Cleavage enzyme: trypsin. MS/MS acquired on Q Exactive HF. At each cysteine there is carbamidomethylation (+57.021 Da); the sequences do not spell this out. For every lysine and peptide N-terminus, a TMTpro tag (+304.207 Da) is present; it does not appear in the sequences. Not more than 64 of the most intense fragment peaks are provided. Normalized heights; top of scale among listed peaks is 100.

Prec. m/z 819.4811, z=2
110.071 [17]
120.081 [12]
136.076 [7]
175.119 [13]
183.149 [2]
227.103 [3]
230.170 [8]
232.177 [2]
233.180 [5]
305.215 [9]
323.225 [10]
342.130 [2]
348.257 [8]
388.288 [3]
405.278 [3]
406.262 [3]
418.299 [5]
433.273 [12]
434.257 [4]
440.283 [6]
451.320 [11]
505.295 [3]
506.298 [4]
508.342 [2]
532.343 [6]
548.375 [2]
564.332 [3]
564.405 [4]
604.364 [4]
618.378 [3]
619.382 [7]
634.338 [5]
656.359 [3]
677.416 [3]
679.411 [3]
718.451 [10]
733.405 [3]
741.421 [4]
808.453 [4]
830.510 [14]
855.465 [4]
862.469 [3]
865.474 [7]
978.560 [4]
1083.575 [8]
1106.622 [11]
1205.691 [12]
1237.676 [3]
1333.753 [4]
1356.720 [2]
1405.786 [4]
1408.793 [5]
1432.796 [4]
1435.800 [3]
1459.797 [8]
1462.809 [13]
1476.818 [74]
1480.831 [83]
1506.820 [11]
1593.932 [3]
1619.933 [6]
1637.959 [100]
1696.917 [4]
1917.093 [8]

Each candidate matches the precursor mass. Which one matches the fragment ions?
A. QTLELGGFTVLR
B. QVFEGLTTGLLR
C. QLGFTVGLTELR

Pick B, QVFEGLTTGLLR.

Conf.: 99%
Identified fragments: {"Imm-F": 120.081, "y_1": 175.119, "tag ion": 305.215, "a_1": 405.278, "b_1": 433.273, "b_2": 532.343, "b_3": 679.411, "b_4": 808.453, "y_8": 830.510, "b_5": 865.474, "b_6": 978.560, "y_10": 1106.622, "y_11": 1205.691, "b_9": 1237.676, "precursor": 1637.959}